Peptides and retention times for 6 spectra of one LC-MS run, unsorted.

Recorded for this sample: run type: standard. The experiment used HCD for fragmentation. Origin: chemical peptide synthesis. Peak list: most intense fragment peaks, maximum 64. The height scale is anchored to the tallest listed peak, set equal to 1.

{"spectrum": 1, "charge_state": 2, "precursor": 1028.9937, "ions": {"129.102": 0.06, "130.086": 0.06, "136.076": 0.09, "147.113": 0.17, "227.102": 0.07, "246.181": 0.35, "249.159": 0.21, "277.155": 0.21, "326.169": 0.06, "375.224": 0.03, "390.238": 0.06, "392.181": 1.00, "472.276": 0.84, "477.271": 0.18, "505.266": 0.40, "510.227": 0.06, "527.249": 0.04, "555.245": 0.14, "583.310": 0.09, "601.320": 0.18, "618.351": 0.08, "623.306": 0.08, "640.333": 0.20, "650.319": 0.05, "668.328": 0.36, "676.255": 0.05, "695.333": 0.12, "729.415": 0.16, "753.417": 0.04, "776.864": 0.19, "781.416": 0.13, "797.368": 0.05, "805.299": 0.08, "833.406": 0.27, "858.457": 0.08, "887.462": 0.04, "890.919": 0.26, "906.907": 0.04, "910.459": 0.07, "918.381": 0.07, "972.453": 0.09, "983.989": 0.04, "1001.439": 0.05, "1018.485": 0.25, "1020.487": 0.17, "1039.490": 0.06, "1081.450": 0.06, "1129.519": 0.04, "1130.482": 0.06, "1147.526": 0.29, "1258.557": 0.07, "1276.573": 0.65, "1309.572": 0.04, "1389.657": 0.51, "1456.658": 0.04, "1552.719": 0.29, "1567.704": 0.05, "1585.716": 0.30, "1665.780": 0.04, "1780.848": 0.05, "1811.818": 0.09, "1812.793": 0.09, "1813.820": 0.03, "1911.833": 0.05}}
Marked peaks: y1 147.113, y2 246.181, y3 375.224, y4 472.276, y5 601.320, y6 729.415, y7 858.457, y8 1018.485, y9 1147.526, y10 1276.573, y11 1389.657, y11²⁺ 695.333, y12 1552.719, y12²⁺ 776.864, y13²⁺ 833.406, y14²⁺ 890.919, y15²⁺ 972.453, b2 277.155, b3 392.181, b4 505.266, b5 668.328, b6 781.416, b7 910.459, b8 1039.490, b11 1456.658, b12 1585.716, b14 1811.818, y1-H2O 129.102, y1-NH3 130.086, y5-H2O 583.310, y9-H2O 1129.519, y10-H2O 1258.557, b5-H2O 650.319, b12-H2O 1567.704, a2 249.159, a4 477.271, a5 640.333, a6 753.417, parent-NH3²⁺ 1020.487, int. EP 227.102, int. PEV 326.169, int. LYI 390.238, int. YDLY 555.245, immonium Y 136.076
Candidates, best first:
#1 LYDLYIEEC(cam)EKEPEVK 0.99
tR = 36.0 min

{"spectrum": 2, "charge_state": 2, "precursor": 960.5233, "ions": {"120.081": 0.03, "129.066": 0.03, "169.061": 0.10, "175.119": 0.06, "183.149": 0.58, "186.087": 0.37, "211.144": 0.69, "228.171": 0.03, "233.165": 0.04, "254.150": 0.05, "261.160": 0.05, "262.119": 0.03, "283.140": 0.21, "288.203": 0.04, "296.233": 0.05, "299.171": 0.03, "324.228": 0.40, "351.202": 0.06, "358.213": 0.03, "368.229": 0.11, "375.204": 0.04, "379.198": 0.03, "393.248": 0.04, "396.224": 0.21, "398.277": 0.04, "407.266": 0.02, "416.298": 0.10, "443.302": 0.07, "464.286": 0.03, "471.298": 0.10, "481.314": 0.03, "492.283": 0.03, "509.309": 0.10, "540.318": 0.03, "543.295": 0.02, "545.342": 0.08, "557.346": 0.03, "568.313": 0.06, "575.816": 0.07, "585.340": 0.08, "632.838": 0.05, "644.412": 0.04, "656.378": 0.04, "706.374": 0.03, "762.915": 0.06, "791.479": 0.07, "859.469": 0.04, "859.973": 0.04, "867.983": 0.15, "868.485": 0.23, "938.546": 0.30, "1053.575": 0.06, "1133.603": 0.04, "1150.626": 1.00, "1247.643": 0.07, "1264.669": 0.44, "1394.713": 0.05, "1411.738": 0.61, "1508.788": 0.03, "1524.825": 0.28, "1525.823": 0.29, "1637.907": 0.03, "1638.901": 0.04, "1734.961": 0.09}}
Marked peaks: y1 175.119, y2 288.203, y3 416.298, y4 545.342, y5 644.412, y6 791.479, y7 938.546, y8 1053.575, y9 1150.626, y9²⁺ 575.816, y10 1264.669, y10²⁺ 632.838, y11 1411.738, y11²⁺ 706.374, y12 1524.825, y12²⁺ 762.915, y13 1637.907, y14 1734.961, y14²⁺ 867.983, b2 186.087, b3 283.140, b4 396.224, b5 509.309, b6 656.378, y9-NH3 1133.603, y10-NH3 1247.643, y11-NH3 1394.713, y14-NH3²⁺ 859.469, b2-NH3 169.061, b4-NH3 379.198, b5-NH3 492.283, a4 368.229, a5 481.314, int. PI-CO 183.149, int. PI 211.144, int. IF-CO 233.165, int. IF 261.160, int. FN 262.119, int. PII 324.228, int. IFN 375.204, int. PIIF 471.298, int. PIIFN 585.340, immonium F 120.081, y14-NH3²⁺ M+1 859.973, y14²⁺ M+1 868.485, y12 M+1 1525.823, y13 M+1 1638.901
Candidates, best first:
#1 GQPIIFNPDFFVEKLR 0.99
tR = 53.6 min

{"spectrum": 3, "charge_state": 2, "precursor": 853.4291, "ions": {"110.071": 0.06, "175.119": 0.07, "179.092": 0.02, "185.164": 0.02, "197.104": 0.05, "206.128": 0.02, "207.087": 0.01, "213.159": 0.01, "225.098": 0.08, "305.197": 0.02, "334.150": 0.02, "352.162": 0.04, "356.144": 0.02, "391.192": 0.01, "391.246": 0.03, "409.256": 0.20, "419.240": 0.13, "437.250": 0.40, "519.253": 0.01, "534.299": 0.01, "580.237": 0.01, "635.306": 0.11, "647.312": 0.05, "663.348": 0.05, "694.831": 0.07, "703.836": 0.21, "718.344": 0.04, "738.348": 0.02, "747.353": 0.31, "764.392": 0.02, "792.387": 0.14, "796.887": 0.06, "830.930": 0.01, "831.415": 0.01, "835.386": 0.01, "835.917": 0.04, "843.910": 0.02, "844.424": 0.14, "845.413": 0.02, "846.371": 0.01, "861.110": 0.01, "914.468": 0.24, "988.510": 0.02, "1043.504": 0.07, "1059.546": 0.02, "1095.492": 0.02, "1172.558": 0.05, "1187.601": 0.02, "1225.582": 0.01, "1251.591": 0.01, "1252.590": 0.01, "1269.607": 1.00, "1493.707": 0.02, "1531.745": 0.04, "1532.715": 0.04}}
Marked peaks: y1 175.119, y3 391.192, y4 519.253, y6 647.312, y7 718.344, y9 914.468, y10 1043.504, y11 1172.558, y12 1269.607, y12²⁺ 635.306, y13²⁺ 703.836, y14 1493.707, y14²⁺ 747.353, y15²⁺ 796.887, b2 213.159, b4 437.250, b5 534.299, b6 663.348, b7 792.387, b9 988.510, b10 1059.546, b12 1187.601, b15 1531.745, y12-H2O 1251.591, y12-NH3 1252.590, y13-H2O²⁺ 694.831, y14-H2O²⁺ 738.348, b4-H2O 419.240, a2 185.164, a4 409.256, a7 764.392, parent-H2O²⁺ 844.424, int. SH-CO 197.104, int. SH-H2O 207.087, int. SH 225.098, int. PEE 356.144, immonium H 110.071
Candidates, best first:
#1 LVSHPEEPVAGAQTDR 0.99
tR = 20.0 min

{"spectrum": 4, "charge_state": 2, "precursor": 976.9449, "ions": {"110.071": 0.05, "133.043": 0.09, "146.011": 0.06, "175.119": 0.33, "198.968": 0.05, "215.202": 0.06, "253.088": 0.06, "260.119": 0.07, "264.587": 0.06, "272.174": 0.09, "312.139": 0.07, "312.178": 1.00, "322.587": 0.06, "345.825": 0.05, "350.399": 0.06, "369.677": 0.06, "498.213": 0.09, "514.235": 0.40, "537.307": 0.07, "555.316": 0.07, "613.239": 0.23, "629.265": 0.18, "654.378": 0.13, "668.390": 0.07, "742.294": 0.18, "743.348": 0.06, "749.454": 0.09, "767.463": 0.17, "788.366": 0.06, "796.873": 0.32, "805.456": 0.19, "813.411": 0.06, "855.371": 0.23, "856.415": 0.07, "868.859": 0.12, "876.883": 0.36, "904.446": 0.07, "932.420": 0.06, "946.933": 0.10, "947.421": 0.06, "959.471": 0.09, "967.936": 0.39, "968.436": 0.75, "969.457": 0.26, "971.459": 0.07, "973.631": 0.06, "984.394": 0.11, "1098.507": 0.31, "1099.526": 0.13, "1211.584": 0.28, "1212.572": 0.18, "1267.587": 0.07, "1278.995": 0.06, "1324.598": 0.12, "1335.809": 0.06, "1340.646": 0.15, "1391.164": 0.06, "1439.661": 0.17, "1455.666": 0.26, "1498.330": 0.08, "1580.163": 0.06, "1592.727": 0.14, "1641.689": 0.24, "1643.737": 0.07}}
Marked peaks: y1 175.119, y2 312.178, y4 514.235, y5 629.265, y8 969.457, y9 1098.507, y10 1211.584, y11 1340.646, y12 1455.666, y13 1592.727, y13²⁺ 796.873, y14²⁺ 876.883, b4 498.213, b5 613.239, b6 742.294, b7 855.371, b8 984.394, b11 1324.598, b12 1439.661, b14 1641.689, y13-NH3²⁺ 788.366, parent-H2O²⁺ 967.936, parent-NH3²⁺ 968.436, immonium H 110.071, immonium C(cam) 133.043
Candidates, best first:
#1 SLC(cam)HDEIENLLDSDHR 0.99
tR = 37.0 min

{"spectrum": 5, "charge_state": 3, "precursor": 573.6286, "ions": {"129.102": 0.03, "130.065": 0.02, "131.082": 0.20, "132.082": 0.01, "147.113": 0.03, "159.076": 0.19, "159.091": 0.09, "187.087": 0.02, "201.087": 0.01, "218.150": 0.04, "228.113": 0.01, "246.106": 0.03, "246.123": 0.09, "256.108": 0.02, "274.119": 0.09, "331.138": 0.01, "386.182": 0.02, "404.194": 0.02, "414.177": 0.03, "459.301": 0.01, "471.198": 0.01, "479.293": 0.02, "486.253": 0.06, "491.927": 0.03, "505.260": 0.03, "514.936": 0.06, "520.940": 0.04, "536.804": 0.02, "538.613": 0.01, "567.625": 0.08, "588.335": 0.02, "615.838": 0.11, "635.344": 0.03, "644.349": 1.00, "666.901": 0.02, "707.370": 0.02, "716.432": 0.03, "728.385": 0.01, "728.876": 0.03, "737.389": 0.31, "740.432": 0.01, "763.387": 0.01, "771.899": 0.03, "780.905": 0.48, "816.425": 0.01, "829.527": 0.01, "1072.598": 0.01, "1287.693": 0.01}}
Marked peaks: y1 147.113, y2 218.150, y5 588.335, y6 716.432, y8²⁺ 479.293, y9 1072.598, y9²⁺ 536.804, y11²⁺ 615.838, y12 1287.693, y12²⁺ 644.349, y13²⁺ 737.389, y13³⁺ 491.927, y14²⁺ 780.905, y14³⁺ 520.940, y15²⁺ 816.425, b2 159.076, b3 246.106, y1-H2O 129.102, y12-H2O²⁺ 635.344, y13-H2O²⁺ 728.385, y13-NH3²⁺ 728.876, y14-H2O²⁺ 771.899, b4-H2O 414.177, b5-H2O 471.198, a2 131.082, parent-H2O³⁺ 567.625, int. SW-CO 246.123, int. SW-H2O 256.108, int. SW 274.119, int. SWG 331.138, immonium W 159.091
Candidates, best first:
#1 SASWGSADQLKEQIAK 0.99
tR = 31.5 min

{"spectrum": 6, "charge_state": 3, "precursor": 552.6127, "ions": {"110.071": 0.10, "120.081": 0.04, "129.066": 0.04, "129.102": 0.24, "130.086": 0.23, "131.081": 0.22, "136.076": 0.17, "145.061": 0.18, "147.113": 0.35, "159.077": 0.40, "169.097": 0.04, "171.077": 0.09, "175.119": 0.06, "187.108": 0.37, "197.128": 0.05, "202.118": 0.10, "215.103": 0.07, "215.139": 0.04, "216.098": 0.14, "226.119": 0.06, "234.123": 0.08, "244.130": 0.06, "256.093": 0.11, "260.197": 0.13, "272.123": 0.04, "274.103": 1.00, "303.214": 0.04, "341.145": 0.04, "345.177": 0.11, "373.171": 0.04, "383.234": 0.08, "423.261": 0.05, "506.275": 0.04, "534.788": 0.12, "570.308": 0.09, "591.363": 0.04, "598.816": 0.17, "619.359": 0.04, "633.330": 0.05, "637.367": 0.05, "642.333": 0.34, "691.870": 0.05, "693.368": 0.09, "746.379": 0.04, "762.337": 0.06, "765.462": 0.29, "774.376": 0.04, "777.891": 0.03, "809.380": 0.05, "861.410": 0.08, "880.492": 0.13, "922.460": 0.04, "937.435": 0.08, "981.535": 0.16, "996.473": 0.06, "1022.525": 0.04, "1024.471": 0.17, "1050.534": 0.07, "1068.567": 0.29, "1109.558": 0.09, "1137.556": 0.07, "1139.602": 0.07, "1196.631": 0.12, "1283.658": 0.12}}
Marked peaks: y1 147.113, y2 260.197, y3 423.261, y6 765.462, y6²⁺ 383.234, y7 880.492, y8 981.535, y9 1068.567, y9²⁺ 534.788, y10 1139.602, y10²⁺ 570.308, y11 1196.631, y11²⁺ 598.816, y12 1283.658, y12²⁺ 642.333, y13²⁺ 691.870, y15²⁺ 777.891, b2 159.077, b3 274.103, b4 373.171, y1-H2O 129.102, y1-NH3 130.086, y12-H2O²⁺ 633.330, b3-H2O 256.093, a2 131.081, a4 345.177, int. GA 129.066, int. SG 145.061, int. VS-H2O 169.097, int. VS 187.108, int. DV 215.103, int. SGA 216.098, int. VSG-H2O 226.119, int. VSG 244.130, int. GDV 272.123, int. SRVY 506.275, immonium Y 136.076
Candidates, best first:
#1 TGDVSGASTDSRVYIK 0.99
tR = 23.6 min